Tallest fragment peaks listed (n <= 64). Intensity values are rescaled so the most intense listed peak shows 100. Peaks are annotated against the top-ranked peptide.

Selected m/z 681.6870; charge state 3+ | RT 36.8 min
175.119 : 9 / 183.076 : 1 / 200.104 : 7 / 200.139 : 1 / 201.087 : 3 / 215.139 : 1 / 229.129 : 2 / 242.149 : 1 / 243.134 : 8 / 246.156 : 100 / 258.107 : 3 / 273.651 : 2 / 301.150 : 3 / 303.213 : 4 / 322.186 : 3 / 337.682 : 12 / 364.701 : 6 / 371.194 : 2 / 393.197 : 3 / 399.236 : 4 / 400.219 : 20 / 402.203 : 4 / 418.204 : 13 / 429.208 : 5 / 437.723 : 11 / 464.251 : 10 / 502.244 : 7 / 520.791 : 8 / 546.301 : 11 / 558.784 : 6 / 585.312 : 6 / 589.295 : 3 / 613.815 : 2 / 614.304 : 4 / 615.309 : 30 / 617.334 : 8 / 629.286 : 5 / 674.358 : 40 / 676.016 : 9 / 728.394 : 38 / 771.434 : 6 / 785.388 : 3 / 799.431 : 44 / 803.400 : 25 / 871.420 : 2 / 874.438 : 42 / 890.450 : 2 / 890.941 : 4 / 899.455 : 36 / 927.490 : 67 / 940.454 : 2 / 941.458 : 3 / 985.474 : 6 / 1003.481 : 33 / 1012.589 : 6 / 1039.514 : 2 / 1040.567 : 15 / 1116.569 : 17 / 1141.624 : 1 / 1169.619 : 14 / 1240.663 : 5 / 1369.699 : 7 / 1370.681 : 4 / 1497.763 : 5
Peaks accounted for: 175.119 [y1 +R]; 246.156 [y2 +A]; 418.204 [y4 +GD]; 546.301 [y5 +K]; 273.651 [y5++]; 617.334 [y6 +A]; 674.358 [y7 +G]; 337.682 [y7++]; 803.400 [y8 +E]; 402.203 [y8++]; 874.438 [y9 +A]; 437.723 [y9++]; 1003.481 [y10 +E]; 502.244 [y10++]; 1116.569 [y11 +L]; 558.784 [y11++]; 399.236 [b3 +RLE]; 615.309 [b5 +TD]; 728.394 [b6 +L]; 364.701 [b6++]; 799.431 [b7 +A]; 400.219 [b7++]; 927.490 [b8 +Q]; 464.251 [b8++]; 1040.567 [b9 +L]; 520.791 [b9++]; 1169.619 [b10 +E]; 585.312 [b10++]; 1240.663 [b11 +A]; 1369.699 [b12 +E]; 1497.763 [b14 +GA]; 899.455 [b17++ +KGD]; 229.129 [y2-NH3]; 785.388 [y8-H2O]; 393.197 [y8-H2O++]; 429.208 [y9-NH3++]; 985.474 [y10-H2O]; 613.815 [y12-H2O++]; 614.304 [y12-NH3++]; 890.450 [b17-H2O++]; 890.941 [b17-NH3++]; 771.434 [a7]; 1141.624 [a10]; 676.016 [p-NH3+++]; 183.076 [EA-H2O internal]; 200.104 [AQ internal]; 200.139 [AK internal]; 201.087 [EA internal]; 215.139 [LE-CO internal]; 242.149 [QL internal]; 243.134 [LE internal]; 258.107 [AEG internal]; 301.150 [KGD internal]; 371.194 [QLE internal]
Peptide: RLETDLAQLEAEGAKGDAR, confident, 99%
Modified residues: none
Calculated monoisotopic mass: 2042.0392 Da
Mass error: -0.0 ppm
Intensity explained: 96%
Backbone bonds with an ion: 14 of 18
From protein: DNA-directed RNA polymerase subunit beta' (rpoC, Q0RRS9)
Position in protein: 176-194
Species: Frankia alni
Neutral mass: 2042.039 Da
Order not fixed by the main ion series: R1-E3, T4-D5, G16-D17

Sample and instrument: Source organism: Frankia alni ACN14a. Experimental condition: strain: ACN14a. Peptides were produced with trypsin as the protease. The mass spectrometer was Q Exactive.